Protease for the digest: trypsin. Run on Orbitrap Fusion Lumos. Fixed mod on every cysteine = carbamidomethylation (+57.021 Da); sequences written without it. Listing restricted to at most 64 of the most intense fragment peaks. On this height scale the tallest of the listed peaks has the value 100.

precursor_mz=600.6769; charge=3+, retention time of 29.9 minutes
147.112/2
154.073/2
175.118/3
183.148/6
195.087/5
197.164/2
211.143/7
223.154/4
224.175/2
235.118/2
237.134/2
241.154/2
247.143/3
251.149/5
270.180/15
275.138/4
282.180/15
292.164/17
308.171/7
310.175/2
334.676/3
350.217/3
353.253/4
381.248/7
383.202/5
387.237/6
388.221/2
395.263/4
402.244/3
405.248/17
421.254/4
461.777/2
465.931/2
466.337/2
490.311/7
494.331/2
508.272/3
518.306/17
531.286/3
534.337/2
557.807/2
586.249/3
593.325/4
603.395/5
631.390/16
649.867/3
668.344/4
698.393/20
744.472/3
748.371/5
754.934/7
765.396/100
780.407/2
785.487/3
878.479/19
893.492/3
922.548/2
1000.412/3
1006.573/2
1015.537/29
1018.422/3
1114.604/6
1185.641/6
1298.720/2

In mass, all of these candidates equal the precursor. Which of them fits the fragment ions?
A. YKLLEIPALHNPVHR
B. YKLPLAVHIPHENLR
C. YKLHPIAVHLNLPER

Option B: YKLPLAVHIPHENLR. b and y ions matched to peaks: 5 for A, 23 for B and 8 for C.

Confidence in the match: very strong
Peak assignments: 175.12 is y1; 402.24 is y3; 531.29 is y4; 668.34 is y5; 334.68 is y5++; 765.40 is y6; 383.20 is y6++; 878.48 is y7; 1015.54 is y8; 508.27 is y8++; 1114.60 is y9; 557.81 is y9++; 1185.64 is y10; 593.33 is y10++; 1298.72 is y11; 649.87 is y11++; 698.39 is y12++; 465.93 is y12+++; 754.93 is y13++; 292.16 is b2; 405.25 is b3; 785.49 is b7; 922.55 is b8; 461.78 is b8++; 748.37 is y6-NH3; 275.14 is b2-NH3; 387.24 is b3-H2O; 388.22 is b3-NH3; 183.15 is int LP-CO; 211.14 is int LP; 223.15 is int HI-CO; 235.12 is int PH; 237.13 is int VH; 251.15 is int HI; 282.18 is int PLA; 308.17 is int AVH; 350.22 is int VHI; 381.25 is int PLAV; 395.26 is int LPLA; 421.25 is int LAVH; 518.31 is int PLAVH; 631.39 is int PLAVHI